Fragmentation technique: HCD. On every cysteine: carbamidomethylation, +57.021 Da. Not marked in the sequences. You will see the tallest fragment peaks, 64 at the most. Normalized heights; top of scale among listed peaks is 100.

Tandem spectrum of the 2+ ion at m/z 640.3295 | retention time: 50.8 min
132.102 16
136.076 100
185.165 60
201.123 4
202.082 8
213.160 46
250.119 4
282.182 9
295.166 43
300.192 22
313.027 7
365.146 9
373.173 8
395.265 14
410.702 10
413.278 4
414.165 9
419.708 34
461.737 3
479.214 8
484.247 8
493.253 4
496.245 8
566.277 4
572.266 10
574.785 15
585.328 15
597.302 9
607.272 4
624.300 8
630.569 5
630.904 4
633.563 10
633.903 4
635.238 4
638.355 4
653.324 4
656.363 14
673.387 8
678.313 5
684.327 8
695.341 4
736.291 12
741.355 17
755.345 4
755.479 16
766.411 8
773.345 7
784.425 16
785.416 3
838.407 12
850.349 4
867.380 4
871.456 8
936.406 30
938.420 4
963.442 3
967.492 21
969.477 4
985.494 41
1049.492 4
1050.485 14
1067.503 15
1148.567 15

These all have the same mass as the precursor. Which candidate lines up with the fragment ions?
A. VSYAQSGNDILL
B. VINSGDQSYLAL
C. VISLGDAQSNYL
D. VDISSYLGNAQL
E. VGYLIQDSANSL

C, peptide VISLGDAQSNYL.

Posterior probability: 99%
Fragment matches:
m/z 132.10: y1
m/z 136.08: Y immonium
m/z 185.17: a2
m/z 201.12: int IS
m/z 202.08: int SN
m/z 213.16: b2
m/z 282.18: b3-H2O
m/z 295.17: y2
m/z 300.19: b3
m/z 365.15: int SNY
m/z 373.17: int SLGD
m/z 395.27: b4-H2O
m/z 413.28: b4
m/z 479.21: y4-NH3
m/z 496.25: y4
m/z 585.33: b6
m/z 607.27: y5-NH3
m/z 624.30: y5
m/z 638.36: b7-H2O
m/z 656.36: b7
m/z 678.31: y6-NH3
m/z 695.34: y6
m/z 766.41: b8-H2O
m/z 784.43: b8
m/z 850.35: y8-NH3
m/z 867.38: y8
m/z 871.46: b9
m/z 963.44: y9-NH3
m/z 967.49: b10-H2O
m/z 985.49: b10
m/z 1049.49: y10-H2O
m/z 1050.49: y10-NH3
m/z 1067.50: y10
m/z 1148.57: b11